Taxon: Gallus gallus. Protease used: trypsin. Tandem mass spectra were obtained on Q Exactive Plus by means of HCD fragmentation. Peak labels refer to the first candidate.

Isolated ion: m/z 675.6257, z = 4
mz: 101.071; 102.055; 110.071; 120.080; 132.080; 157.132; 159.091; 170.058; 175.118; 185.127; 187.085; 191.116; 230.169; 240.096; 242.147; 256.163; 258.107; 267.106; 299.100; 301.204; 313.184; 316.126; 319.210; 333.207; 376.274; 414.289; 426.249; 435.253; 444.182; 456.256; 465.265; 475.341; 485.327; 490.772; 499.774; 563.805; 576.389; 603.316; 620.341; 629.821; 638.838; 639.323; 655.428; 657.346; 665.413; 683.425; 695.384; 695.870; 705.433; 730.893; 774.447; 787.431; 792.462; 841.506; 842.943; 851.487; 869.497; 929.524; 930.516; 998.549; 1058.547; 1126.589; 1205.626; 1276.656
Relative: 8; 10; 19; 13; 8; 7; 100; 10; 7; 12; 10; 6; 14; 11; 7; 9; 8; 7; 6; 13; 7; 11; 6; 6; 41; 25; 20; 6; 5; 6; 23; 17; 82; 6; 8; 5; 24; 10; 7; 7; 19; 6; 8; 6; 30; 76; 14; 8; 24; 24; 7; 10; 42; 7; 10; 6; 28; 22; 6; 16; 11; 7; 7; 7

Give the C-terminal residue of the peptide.
It is lysine (K).

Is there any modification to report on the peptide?
Yes, a TMT 6/10/11-plex tag on the N-terminus and a TMT 6/10/11-plex tag on K20.

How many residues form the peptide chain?
Its length is 20 residues.

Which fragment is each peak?
101.071 is imm(Q) | 102.055 is imm(E) | 110.071 is imm(H) | 120.080 is imm(F) | 157.132 is int(LA-CO) | 159.091 is imm(W) | 185.127 is int(LA) | 230.169 is whole tag | 240.096 is int(EQ-H2O) | 242.147 is int(QL) | 256.163 is int(ALA) | 258.107 is int(EQ) | 267.106 is int(EH) | 301.204 is b1 | 313.184 is int(QLA) | 316.126 is int(WE) | 376.274 is y1 | 414.289 is b2 | 444.182 is int(WEQ) | 456.256 is y6-H2O^2 | 465.265 is y6^2 | 475.341 is y2 | 485.327 is b3 | 576.389 is y3 | 603.316 is y8^2 | 629.821 is y9-H2O^2 | 638.838 is y9^2 | 655.428 is a5 | 665.413 is b5-H2O | 683.425 is b5 | 695.384 is y10^2 | 705.433 is y4 | 730.893 is y11^2 | 774.447 is y5-H2O | 787.431 is y12^2 | 792.462 is y5 | 841.506 is a6 | 842.943 is y13-NH3^2 | 851.487 is y13^2 | 869.497 is b6 | 929.524 is y6 | 998.549 is b7 | 1058.547 is y7 | 1126.589 is b8 | 1205.626 is y8 | 1276.656 is y9

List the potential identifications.
(+229.16)-ALAPTWEQLALAFEHSETVK(+229.16), probability 0.99

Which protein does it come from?
Thioredoxin domain-containing protein 5 (RCJMB04_24o2, Q5ZIM7), residues 204 to 223 (shared; other genes: 1).

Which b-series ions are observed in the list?
b1, b2, b3, b5, b6, b7 and b8.

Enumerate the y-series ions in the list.
y1, y2, y3, y4, y5, y6, y7, y8, y9, y10, y11, y12 and y13.

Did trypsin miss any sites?
Missed sites: 0.